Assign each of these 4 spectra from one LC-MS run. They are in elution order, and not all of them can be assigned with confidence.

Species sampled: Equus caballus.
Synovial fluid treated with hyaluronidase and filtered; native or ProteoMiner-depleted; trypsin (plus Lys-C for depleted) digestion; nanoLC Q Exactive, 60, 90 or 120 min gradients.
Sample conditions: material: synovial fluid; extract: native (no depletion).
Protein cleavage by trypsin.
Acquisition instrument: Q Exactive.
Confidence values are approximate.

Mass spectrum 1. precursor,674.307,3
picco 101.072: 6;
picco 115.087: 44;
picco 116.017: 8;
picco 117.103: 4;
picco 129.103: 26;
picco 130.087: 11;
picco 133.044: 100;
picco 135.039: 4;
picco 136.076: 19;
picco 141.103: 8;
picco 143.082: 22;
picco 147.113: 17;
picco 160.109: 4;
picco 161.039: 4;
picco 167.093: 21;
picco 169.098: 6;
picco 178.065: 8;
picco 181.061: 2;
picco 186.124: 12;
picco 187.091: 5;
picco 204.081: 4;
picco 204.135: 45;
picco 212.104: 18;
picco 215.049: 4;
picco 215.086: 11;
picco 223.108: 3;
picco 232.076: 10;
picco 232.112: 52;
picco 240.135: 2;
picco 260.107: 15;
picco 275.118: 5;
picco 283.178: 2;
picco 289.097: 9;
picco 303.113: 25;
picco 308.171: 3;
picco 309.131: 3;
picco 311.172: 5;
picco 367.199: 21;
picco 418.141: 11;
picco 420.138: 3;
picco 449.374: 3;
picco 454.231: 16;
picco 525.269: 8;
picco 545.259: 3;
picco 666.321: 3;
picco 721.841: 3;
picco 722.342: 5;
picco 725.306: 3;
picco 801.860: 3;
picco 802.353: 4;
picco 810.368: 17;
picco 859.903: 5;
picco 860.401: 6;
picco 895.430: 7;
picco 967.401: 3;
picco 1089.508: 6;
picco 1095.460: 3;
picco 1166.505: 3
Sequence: AAC[Carbamidomethyl]VC[Carbamidomethyl]QELH[Carbamidomethyl]NQQASYGK - good, 90%
Elemental formula: C82H129N27O29S2
Explained intensity: 80%
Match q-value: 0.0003
Protein's organism: Equus caballus
What each peak is:
picco 101.072: 6 [Q immonium];
picco 115.087: 44 [a2];
picco 116.017: 8 [?];
picco 117.103: 4 [?];
picco 129.103: 26 [y1-18];
picco 130.087: 11 [y1-17];
picco 133.044: 100 [C(cam) immonium];
picco 135.039: 4 [?];
picco 136.076: 19 [Y immonium];
picco 141.103: 8 [?];
picco 143.082: 22 [b2];
picco 147.113: 17 [y1];
picco 160.109: 4 [?];
picco 161.039: 4 [?];
picco 167.093: 21 [?];
picco 169.098: 6 [?];
picco 178.065: 8 [?];
picco 181.061: 2 [?];
picco 186.124: 12 [y2-18];
picco 187.091: 5 [?];
picco 204.081: 4 [internal AC[Carbamidomethyl]-28];
picco 204.135: 45 [y2];
picco 212.104: 18 [?];
picco 215.049: 4 [?];
picco 215.086: 11 [?];
picco 223.108: 3 [?];
picco 232.076: 10 [internal AC[Carbamidomethyl]];
picco 232.112: 52 [internal C[Carbamidomethyl]V-28];
picco 240.135: 2 [?];
picco 260.107: 15 [internal C[Carbamidomethyl]V];
picco 275.118: 5 [a3];
picco 283.178: 2 [?];
picco 289.097: 9 [internal C[Carbamidomethyl]Q];
picco 303.113: 25 [b3];
picco 308.171: 3 [internal LH[Carbamidomethyl]];
picco 309.131: 3 [internal H[Carbamidomethyl]N];
picco 311.172: 5 [?];
picco 367.199: 21 [y3];
picco 418.141: 11 [internal C[Carbamidomethyl]QE];
picco 420.138: 3 [internal C[Carbamidomethyl]VC[Carbamidomethyl]];
picco 449.374: 3 [?];
picco 454.231: 16 [y4];
picco 525.269: 8 [y5];
picco 545.259: 3 [y9(2+)];
picco 666.321: 3 [y11(2+)];
picco 721.841: 3 [y12-17(2+)];
picco 722.342: 5 [y12-17(2+) iso1];
picco 725.306: 3 [?];
picco 801.860: 3 [y13-17(2+)];
picco 802.353: 4 [?];
picco 810.368: 17 [y13(2+)];
picco 859.903: 5 [y14(2+)];
picco 860.401: 6 [y14(2+) iso1];
picco 895.430: 7 [y8];
picco 967.401: 3 [?];
picco 1089.508: 6 [y9];
picco 1095.460: 3 [?];
picco 1166.505: 3 [?]

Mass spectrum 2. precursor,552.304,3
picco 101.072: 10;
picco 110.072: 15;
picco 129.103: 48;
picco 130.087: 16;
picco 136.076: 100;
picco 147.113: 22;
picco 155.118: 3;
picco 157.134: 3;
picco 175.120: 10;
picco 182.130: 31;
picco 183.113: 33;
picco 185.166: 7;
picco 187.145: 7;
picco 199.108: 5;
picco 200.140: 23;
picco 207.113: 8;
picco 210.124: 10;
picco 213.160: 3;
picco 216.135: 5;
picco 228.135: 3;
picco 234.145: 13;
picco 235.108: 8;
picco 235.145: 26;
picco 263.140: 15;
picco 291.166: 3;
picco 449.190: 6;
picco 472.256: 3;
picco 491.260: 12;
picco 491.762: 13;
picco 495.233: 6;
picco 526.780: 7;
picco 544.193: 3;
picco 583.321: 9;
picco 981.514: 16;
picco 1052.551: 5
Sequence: QVYVLAPHRDELSK - good, 90%
Elemental formula: C74H119N21O22
Explained intensity: 75%
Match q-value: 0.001
Cleavage: one end was not made by the enzyme
What each peak is:
picco 101.072: 10 [a1];
picco 110.072: 15 [H immonium];
picco 129.103: 48 [y1-18];
picco 130.087: 16 [y1-17];
picco 136.076: 100 [Y immonium];
picco 147.113: 22 [y1];
picco 155.118: 3 [?];
picco 157.134: 3 [?];
picco 175.120: 10 [?];
picco 182.130: 31 [?];
picco 183.113: 33 [?];
picco 185.166: 7 [internal VL-28];
picco 187.145: 7 [?];
picco 199.108: 5 [?];
picco 200.140: 23 [a2];
picco 207.113: 8 [?];
picco 210.124: 10 [b2-18];
picco 213.160: 3 [internal VL];
picco 216.135: 5 [y2-18];
picco 228.135: 3 [b2];
picco 234.145: 13 [y2];
picco 235.108: 8 [?];
picco 235.145: 26 [internal VY-28];
picco 263.140: 15 [internal VY];
picco 291.166: 3 [?];
picco 449.190: 6 [?];
picco 472.256: 3 [b4-18];
picco 491.260: 12 [y8(2+)];
picco 491.762: 13 [y8(2+) iso1];
picco 495.233: 6 [?];
picco 526.780: 7 [y9(2+)];
picco 544.193: 3 [?];
picco 583.321: 9 [y10(2+)];
picco 981.514: 16 [y8];
picco 1052.551: 5 [y9]

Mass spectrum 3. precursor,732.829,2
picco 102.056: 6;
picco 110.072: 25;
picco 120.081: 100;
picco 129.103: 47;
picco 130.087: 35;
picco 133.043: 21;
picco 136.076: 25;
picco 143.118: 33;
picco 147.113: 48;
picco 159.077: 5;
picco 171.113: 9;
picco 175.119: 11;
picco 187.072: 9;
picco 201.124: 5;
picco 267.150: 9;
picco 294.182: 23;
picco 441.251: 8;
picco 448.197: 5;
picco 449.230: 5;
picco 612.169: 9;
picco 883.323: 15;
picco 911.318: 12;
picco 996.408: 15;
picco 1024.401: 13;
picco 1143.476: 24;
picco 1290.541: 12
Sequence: GEC[Carbamidomethyl]QDEGILFFK + a sodium ion in place of a proton (+21.982 Da) (site open) - good, 90%
Protein's organism: Equus caballus
What each peak is:
picco 102.056: 6 [E immonium];
picco 110.072: 25 [?];
picco 120.081: 100 [F immonium];
picco 129.103: 47 [y1-18];
picco 130.087: 35 [y1-17];
picco 133.043: 21 [C(cam) immonium];
picco 136.076: 25 [?];
picco 143.118: 33 [internal GI-28];
picco 147.113: 48 [y1];
picco 159.077: 5 [a2];
picco 171.113: 9 [internal GI];
picco 175.119: 11 [?];
picco 187.072: 9 [b2];
picco 201.124: 5 [?];
picco 267.150: 9 [?];
picco 294.182: 23 [y2];
picco 441.251: 8 [y3];
picco 448.197: 5 [?];
picco 449.230: 5 [?];
picco 612.169: 9 [b5];
picco 883.323: 15 [a8];
picco 911.318: 12 [b8];
picco 996.408: 15 [a9];
picco 1024.401: 13 [b9];
picco 1143.476: 24 [?];
picco 1290.541: 12 [?]

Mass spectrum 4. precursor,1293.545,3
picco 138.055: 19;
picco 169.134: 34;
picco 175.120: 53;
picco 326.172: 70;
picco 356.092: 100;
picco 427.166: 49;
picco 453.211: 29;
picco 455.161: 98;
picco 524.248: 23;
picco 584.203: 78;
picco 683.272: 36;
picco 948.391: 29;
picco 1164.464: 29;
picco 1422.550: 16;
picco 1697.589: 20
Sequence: C[Pyro-carbamidomethyl]DPVEVELDNQVVTASQSNIC[Carbamidomethyl]DEESETC[Carbamidomethyl]YAYDR - tentative, 40% or something unlisted - tentative, 60%
What each peak is:
picco 138.055: 19 [?];
picco 169.134: 34 [?];
picco 175.120: 53 [y1];
picco 326.172: 70 [internal PVE];
picco 356.092: 100 [b3];
picco 427.166: 49 [a4];
picco 453.211: 29 [y3];
picco 455.161: 98 [b4];
picco 524.248: 23 [y4];
picco 584.203: 78 [b5];
picco 683.272: 36 [b6];
picco 948.391: 29 [y7];
picco 1164.464: 29 [y9];
picco 1422.550: 16 [y11];
picco 1697.589: 20 [?]